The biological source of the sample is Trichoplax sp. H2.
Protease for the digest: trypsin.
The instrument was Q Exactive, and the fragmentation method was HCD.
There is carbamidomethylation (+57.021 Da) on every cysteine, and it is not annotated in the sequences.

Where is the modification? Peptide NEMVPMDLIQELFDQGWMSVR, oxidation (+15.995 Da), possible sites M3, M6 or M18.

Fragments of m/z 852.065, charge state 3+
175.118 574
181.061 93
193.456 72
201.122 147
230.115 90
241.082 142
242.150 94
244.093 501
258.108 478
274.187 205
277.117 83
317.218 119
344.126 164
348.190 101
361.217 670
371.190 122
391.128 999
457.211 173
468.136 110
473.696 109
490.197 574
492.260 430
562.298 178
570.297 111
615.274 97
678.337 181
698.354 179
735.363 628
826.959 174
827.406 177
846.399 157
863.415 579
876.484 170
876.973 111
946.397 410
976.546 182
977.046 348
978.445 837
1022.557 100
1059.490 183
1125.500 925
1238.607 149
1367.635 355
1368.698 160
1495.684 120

M3 is the site: NEM[Oxidation]VPMDLIQELFDQGWMSVR. Localization to M3 is in line with b3 at 391.128 and b4 at 490.197; localization to M6 is not. Modification at M3 explains b3 at 391.128, y8 at 978.445 and y9 at 1125.500; modification at M18 does not.

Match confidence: 99%
Fragment ions: 175.118 [y1] | 274.187 [y2] | 361.217 [y3] | 492.260 [y4] | 678.337 [y5] | 735.363 [y6] | 863.415 [y7] | 978.445 [y8] | 1125.500 [y9] | 1238.607 [y10] | 1367.635 [y11] | 1495.684 [y12] | 244.093 [b2] | 391.128 [b3] | 490.197 [b4] | 946.397 [b8] | 1059.490 [b9] | 846.399 [precursor-NH3+++] | 230.115 [internal QE-CO] | 242.150 [internal IQ] | 258.108 [internal QE] | 344.126 [internal PMD] | 371.190 [internal IQE] | 457.211 [internal PMDL] | 570.297 [internal PMDLI] | 698.354 [internal PMDLIQ]